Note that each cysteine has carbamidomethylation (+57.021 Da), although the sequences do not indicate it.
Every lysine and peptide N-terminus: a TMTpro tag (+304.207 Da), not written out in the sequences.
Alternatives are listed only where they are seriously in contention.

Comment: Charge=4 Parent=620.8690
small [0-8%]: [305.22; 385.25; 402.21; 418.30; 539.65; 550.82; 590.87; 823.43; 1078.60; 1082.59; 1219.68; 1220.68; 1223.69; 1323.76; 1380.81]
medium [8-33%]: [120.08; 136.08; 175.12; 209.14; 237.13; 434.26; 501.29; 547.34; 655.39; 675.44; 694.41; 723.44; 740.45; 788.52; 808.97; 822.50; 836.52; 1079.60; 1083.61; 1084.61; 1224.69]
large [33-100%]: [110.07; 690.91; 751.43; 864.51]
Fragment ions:
  110.07 Imm-H
  751.43 b4
  864.51 b5
  690.91 y9++
  501.29 b6++
  740.45 y10++
  175.12 y1
  547.34 b2
  120.08 Imm-F
  209.14 int. HV-CO
  836.52 a5
  434.26 b1
  136.08 Imm-Y
  694.41 b3
  723.44 a4
  237.13 int. HV
  808.97 y11++
  655.39 y8++
  385.25 y3
  1380.81 y9
  539.65 y11+++
  590.87 y7++
  305.22 whole tag
  550.82 b7++
Interpretation: ELFGIHVAEVTYKPLR, near certain
Modifications: only the fixed ones
Formula: C104[13C]14H188N24[15N]4O29
Share of listed intensity explained: 77%
Cleavages seen: 11 of 15
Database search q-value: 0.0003
Species: Homo sapiens
Neutral mass: 2479.447 Da

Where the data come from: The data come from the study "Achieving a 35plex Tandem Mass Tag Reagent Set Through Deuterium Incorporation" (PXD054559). Origin (species): Homo sapiens. Sample details: material: cells. Digested with trypsin. The fragmentation method was HCD.